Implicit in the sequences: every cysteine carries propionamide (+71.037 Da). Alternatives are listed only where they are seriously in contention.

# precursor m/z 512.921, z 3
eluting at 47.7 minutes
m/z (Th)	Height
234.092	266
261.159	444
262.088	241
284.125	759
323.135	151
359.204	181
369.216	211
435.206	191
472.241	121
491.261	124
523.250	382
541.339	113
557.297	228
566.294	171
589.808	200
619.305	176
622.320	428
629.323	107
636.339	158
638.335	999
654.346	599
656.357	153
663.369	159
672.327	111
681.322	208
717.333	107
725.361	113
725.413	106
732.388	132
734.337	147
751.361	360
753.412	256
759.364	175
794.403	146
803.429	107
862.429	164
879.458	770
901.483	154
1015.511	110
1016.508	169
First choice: SCPDAIKEVFDNK (0.99)
PTMs: only the fixed ones; Explained intensity: 60%; Taxon: Homo sapiens; Measured neutral mass: 1535.741 Da
Identified fragments: 234.092 a2; 261.159 y2; 262.088 b2; 284.125 internal-PDA; 523.250 y4; 589.808 y10^2+; 622.320 y5; 629.323 y11-H2O^2+; 638.335 y11^2+; 654.346 internal-PDAIKE; 725.361 y12^2+; 734.337 y6-NH3; 751.361 y6; 862.429 y7-NH3; 879.458 y7

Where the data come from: Sample organism: Homo sapiens. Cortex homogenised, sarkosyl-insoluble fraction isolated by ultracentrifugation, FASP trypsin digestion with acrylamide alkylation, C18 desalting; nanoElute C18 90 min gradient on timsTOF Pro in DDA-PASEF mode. Sample details: material: cerebral cortex; clinical group: Alzheimer disease; extract: sarkosyl-insoluble fraction. The peptides come from proteins digested with trypsin. Mass spectrometer: timsTOF Pro.